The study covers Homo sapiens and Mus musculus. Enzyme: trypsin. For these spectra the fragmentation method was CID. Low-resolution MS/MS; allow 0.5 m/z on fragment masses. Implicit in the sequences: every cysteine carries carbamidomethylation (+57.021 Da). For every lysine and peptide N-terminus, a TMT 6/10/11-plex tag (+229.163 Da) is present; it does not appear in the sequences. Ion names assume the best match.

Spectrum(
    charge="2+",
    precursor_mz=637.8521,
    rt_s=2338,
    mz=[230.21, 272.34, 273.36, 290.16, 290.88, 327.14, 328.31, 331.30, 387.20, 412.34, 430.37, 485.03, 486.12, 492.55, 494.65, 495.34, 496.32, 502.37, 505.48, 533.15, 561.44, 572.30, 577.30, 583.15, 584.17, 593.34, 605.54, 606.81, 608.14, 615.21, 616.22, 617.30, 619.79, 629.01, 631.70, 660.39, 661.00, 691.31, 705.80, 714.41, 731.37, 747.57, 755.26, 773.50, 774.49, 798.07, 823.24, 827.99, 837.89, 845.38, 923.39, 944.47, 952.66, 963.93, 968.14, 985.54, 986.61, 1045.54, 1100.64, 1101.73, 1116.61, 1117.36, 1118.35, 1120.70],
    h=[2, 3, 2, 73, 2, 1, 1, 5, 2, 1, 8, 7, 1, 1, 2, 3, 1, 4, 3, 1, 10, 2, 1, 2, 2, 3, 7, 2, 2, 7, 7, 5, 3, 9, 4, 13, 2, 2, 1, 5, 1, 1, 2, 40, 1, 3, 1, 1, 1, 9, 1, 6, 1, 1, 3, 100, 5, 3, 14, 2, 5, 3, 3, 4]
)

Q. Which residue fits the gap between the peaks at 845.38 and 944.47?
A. It works out to 99.09, which fits valine (V) (residue mass 99.07).

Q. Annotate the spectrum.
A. 290.16 = y2, 331.30 = b1, 430.37 = b2, 502.37 = y4, 561.44 = b3, 615.21 = y5, 629.01 = parent-H2O++, 660.39 = b4, 714.41 = y6, 773.50 = b5, 774.49 = b5 iso1, 845.38 = y7, 944.47 = y8, 985.54 = b7, 986.61 = b7 iso1, 1100.64 = b8, 1101.73 = b8 iso1

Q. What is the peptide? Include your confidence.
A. TVMVIPDDR [99%]

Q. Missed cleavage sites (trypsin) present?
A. No missed cleavages.